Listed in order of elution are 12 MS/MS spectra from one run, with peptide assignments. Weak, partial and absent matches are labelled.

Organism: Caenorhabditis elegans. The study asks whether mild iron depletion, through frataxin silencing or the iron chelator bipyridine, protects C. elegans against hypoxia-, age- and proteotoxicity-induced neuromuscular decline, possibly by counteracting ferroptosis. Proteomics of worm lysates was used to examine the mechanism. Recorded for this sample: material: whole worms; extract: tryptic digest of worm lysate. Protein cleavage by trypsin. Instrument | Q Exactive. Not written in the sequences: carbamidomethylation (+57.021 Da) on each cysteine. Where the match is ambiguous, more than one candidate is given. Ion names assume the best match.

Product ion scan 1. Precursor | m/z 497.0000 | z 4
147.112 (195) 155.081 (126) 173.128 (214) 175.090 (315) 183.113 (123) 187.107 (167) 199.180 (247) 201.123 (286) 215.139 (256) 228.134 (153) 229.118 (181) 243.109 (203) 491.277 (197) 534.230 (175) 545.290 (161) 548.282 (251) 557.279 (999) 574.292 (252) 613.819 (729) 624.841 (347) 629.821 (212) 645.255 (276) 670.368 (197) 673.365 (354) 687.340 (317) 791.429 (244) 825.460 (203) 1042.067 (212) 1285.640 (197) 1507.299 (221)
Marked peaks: 147.112 y1 +K | 491.277 y4 +SKE | 557.279 y9^2 | 613.819 y10^2 +I | 670.368 y11^2 +L | 791.429 y13^2 +NQ | 645.255 b6 | 548.282 y9-18^2 | 175.090 a2 | 173.128 int. IS-28 | 183.113 int. IS-18 | 201.123 int. IS | 228.134 int. IN | 243.109 int. NQ
Peptide: AMAENQLINEEHISKEK selected as M+1 [85%]
Chemical formula: C83H138N24O30S; Taxon: Caenorhabditis elegans

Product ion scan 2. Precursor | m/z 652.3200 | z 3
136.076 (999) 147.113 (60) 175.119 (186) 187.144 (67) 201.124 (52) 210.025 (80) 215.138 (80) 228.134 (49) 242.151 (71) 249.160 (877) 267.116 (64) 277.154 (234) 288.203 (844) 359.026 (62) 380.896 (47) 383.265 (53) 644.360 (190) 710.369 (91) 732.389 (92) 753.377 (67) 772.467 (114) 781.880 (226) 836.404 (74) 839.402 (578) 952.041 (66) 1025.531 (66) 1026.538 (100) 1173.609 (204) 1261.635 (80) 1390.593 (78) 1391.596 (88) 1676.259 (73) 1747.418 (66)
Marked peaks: 175.119 y1 +R | 288.203 y2 +I | 772.467 y6 | 753.377 y13^2 | 781.880 y14^2 +G | 839.402 y15^2 +D | 277.154 b2 +YL | 249.160 a2 | 242.151 int. QL | 136.076 imm Y
Peptide: YLDGSSATEEEKQLDIR selected as M+1 [90%]
Chemical formula: C82H132N22O33; Taxon: Caenorhabditis elegans

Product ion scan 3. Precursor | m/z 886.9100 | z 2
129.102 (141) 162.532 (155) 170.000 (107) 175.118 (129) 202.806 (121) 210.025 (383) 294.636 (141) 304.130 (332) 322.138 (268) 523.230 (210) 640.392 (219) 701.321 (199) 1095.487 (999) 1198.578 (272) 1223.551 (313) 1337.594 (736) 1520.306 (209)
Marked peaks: 175.118 y1 +R | 523.230 y4 +CTS | 1095.487 y9 | 1223.551 y10 +Q | 1337.594 y11 +N | 322.138 b3 +SSF | 304.130 b3-18
Peptide: SSFLNQGEICLCTSR selected as M+1 [90%]
Chemical formula: C72H118N22O26S2; Taxon: Caenorhabditis elegans

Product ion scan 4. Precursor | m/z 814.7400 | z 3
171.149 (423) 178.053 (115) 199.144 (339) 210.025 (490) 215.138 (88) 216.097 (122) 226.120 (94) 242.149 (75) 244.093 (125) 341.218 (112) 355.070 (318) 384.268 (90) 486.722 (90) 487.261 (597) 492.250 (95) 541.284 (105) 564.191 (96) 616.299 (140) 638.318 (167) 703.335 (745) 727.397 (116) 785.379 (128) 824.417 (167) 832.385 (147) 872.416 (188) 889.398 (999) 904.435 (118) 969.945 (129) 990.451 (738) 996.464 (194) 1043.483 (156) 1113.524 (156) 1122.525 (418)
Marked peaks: 487.261 y4 | 616.299 y5 +E | 703.335 y6 +S | 832.385 y7 +E | 889.398 y8 +G | 990.451 y9 +T | 969.945 y18^2 | 1043.483 y19^2 +F | 1122.525 y21^2 +SA | 199.144 b2 +VV | 486.722 y9-18^2 | 1113.524 y21-18^2 | 171.149 a2 | 215.138 int. LT | 216.097 int. QS | 226.120 int. PQ
Peptide: VVSAFGFKVDN[Deamidated]SSLTGESEPQSR [90%]
Chemical formula: C105H164N28O39; Taxon: Caenorhabditis elegans

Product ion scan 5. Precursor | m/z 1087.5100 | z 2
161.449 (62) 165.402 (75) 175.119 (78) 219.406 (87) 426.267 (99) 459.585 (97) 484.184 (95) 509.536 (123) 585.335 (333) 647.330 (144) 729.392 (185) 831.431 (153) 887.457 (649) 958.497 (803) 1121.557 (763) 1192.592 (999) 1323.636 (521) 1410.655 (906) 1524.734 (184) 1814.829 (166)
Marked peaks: 175.119 y1 +R | 585.335 y5 | 729.392 y7 +GS | 887.457 y9 +GT | 958.497 y10 +A | 1121.557 y11 +Y | 1192.592 y12 +A | 1323.636 y13 +M | 1410.655 y14 +S | 1814.829 y17 +CML
Peptide: STGICMLSMAYAGTGSPDVVR selected as M+1 [99%]
Chemical formula: C90H149N25O31S3; Taxon: Caenorhabditis elegans

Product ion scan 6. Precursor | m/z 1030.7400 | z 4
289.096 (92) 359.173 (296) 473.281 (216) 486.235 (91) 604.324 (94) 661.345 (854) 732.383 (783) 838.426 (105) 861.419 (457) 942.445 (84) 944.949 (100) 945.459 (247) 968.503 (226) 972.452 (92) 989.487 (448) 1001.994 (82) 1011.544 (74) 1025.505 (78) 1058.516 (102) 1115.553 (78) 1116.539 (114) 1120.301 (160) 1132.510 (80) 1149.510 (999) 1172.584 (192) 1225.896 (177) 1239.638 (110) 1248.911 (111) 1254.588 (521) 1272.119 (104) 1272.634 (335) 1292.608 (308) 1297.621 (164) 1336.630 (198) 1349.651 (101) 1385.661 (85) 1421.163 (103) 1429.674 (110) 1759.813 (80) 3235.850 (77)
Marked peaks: 473.281 y4 | 604.324 y5 +M | 661.345 y6 +G | 732.383 y7 +A | 861.419 y8 +E | 989.487 y9 +Q | 1149.510 y10 +C | 1349.651 y12 +SI | 1115.553 y30^3 | 359.173 b3 +MNL | 1759.813 b15 | 1385.661 b25^2 | 972.452 y9-17 | 486.235 y9-18^2 | 944.949 y18-18^2 | 289.096 int. CQ | 945.459 y18-18^2 iso1
Peptide: MNLSDDVDLEDWVARPDKISGADINSICQEAGMQAVR selected as M+1 [80%]; alternatively MNLSDDVDLEDWVARPDKISGADIN[Deamidated]SICQEAGMQAVR [5%]
Taxon: Caenorhabditis elegans

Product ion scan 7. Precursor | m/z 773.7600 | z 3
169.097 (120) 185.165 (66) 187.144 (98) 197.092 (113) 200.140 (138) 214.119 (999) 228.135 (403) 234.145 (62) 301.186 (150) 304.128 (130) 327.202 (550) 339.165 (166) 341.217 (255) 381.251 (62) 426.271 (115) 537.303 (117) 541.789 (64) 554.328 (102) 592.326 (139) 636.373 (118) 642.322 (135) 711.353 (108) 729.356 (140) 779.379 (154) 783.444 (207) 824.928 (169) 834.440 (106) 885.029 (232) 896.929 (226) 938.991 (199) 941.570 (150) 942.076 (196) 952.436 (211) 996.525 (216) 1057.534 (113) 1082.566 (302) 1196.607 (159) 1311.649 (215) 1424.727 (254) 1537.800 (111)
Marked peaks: 537.303 y4 | 636.373 y5 +V | 783.444 y6 +F | 1082.566 y9 +PAM | 541.789 y9^2 | 1196.607 y10 +N | 1311.649 y11 +D | 1424.727 y12 +L | 1537.800 y13 +I | 996.525 y17^2 | 214.119 b2 +VN | 327.202 b3 +I | 426.271 b4 +V | 554.328 b5 +Q | 824.928 y14-17^2 | 197.092 b2-17 | 169.097 int. PA | 200.140 int. NI-28 | 228.135 int. NI | 341.217 int. IVQ
Peptide: VNIVQVQILDNPAMFVDKFK selected as M+1 [99%]
Chemical formula: C107H172N26O29S

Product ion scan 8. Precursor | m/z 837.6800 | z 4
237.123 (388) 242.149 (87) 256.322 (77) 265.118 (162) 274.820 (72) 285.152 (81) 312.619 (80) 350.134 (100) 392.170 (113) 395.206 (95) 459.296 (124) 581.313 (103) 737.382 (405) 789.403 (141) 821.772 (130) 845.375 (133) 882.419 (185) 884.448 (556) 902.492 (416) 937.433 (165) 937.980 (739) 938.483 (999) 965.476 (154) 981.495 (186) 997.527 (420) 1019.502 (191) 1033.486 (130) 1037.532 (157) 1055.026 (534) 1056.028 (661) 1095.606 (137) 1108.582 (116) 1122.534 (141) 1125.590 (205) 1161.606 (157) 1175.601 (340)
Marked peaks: 459.296 y4 | 737.382 y6 +YD | 884.448 y7 +F | 997.527 y8 +I | 1125.590 y9 +Q | 789.403 b7 | 395.206 b7^2 | 902.492 b8 +I | 1161.606 b11 +SAT | 581.313 b11^2 | 937.980 b19^2 | 1019.502 b20^2 +Y | 1055.026 b21^2 +A | 1175.601 b23^2 +IQ | 821.772 b24^3 +I | 1108.582 y9-17 | 242.149 int. IQ | 350.134 int. DYA | 938.483 b19^2 iso1
Peptide: SMRFPGIISATKPGGGTTDYAIQIFYDALQK selected as M+1 [90%]
Chemical formula: C152H236N38O45S; Taxon: Caenorhabditis elegans

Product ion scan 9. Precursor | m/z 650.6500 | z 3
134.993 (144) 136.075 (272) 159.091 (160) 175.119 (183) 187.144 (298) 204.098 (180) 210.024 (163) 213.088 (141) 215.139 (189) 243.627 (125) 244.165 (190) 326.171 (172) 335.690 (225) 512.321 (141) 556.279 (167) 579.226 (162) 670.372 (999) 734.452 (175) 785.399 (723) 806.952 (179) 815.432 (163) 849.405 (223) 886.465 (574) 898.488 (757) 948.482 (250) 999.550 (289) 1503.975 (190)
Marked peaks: 244.165 y2 +PK | 670.372 y6 | 335.690 y6^2 | 785.399 y7 +D | 898.488 y8 +L | 579.226 b5 | 213.088 int. PD | 326.171 int. IPD
Peptide: MSCSIPDFLLDPLDTPK selected as M+1 [90%]
Chemical formula: C86H137N19O28S2; Taxon: Caenorhabditis elegans

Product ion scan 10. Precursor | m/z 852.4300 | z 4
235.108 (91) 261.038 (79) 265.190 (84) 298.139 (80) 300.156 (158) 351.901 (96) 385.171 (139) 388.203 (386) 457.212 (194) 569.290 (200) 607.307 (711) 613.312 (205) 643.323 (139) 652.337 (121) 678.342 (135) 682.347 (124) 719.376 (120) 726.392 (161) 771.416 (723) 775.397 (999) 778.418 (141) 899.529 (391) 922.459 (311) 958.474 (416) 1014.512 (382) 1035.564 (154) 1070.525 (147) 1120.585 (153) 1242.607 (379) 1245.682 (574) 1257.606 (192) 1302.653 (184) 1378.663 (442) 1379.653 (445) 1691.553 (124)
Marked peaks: 607.307 y5 | 678.342 y6 +A | 775.397 y7 +P | 388.203 y7^2 | 922.459 y8 +F | 1378.663 y12 | 771.416 b6 | 1302.653 b11 | 1014.512 b17^2 | 1242.607 b21^2 | 569.290 b10-18^2 | 643.323 b11-17^2 | 235.108 int. SF | 298.139 int. PEA | 385.171 int. PEAS | 457.212 int. PLMD
Peptide: SWREVLPEASFIFTNHIPLMDFPAPTFDK selected as M+1 [85%]
Chemical formula: C161H233N37O43S; Taxon: Caenorhabditis elegans

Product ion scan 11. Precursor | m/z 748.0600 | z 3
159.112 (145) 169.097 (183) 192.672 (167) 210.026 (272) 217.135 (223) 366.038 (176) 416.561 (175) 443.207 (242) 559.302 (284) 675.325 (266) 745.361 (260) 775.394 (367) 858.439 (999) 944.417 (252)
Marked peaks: no ion series assigned
Peptide: unknown

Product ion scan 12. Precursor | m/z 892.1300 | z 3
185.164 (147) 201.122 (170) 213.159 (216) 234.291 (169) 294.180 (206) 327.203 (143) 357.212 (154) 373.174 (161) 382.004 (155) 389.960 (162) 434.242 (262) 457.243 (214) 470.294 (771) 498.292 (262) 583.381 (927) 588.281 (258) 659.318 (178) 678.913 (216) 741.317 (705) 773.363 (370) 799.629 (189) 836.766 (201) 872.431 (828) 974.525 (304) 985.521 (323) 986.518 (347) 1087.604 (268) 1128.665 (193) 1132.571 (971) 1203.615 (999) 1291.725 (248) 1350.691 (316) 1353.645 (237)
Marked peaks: 294.180 y2 +FK | 457.243 y3 +Y | 588.281 y4 +M | 659.318 y5 +A | 773.363 y6 +N | 872.431 y7 +V | 985.521 y8 +L | 1132.571 y9 +F | 1203.615 y10 +A | 1350.691 y11 +F | 357.212 b3 +IKD | 470.294 b4 +L | 583.381 b5 +I | 185.164 int. LV-28 | 213.159 int. LV | 327.203 int. LVN | 986.518 y8 iso1
Peptide: IKDLIPADSANNAFAFLVNAMYFK selected as M+1 [70%]; alternatively IKDLIPADSANN[Deamidated]AFAFLVNAMYFK [15%]; alternatively IKDLIPADSAN[Deamidated]NAFAFLVNAMYFK [15%]
Taxon: Caenorhabditis elegans